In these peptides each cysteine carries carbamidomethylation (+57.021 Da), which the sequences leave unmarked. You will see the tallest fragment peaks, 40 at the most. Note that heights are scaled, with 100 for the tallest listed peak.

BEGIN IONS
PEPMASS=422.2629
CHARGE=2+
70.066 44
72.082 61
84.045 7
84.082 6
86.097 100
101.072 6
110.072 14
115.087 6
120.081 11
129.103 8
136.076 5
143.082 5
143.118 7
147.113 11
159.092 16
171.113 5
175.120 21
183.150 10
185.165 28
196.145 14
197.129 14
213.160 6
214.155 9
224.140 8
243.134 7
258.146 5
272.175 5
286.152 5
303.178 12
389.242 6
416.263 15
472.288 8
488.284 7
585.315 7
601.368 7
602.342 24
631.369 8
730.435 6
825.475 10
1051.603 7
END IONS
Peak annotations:
* 147.113 = y(1) +K
* 389.242 = y(3) +LE
* 631.369 = y(5) +EI
* 730.435 = y(6) +V
* 213.160 = b(2) +IV
* 129.103 = y(1)-H2O
* 258.146 = y(2)-H2O
* 185.165 = a(2)
* 243.134 = int. EI
* 72.082 = imm. V
* 84.045 = imm. E-H2O
* 84.082 = imm. K-NH3
* 86.097 = imm. L/I
ID: IVEILEK
Certainty: high, 90%
Lower-ranked matches: n/a
Calculated monoisotopic mass: 842.5113 Da
Precursor error: -0.1 ppm
Intensity explained: 46%
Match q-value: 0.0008
Measured neutral mass: 842.511 Da
Residues whose order the peaks leave open: E3-I4, L5-E6

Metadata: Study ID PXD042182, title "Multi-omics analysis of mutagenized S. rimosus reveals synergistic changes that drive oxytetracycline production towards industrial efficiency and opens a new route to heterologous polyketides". The material is from Streptomyces rimosus subsp. rimosus. Conditions of this sample: material: cells. The peptides result from digestion with trypsin. Spectrometer: Q Exactive HF. Note that fragments of known charge are reported as if singly charged.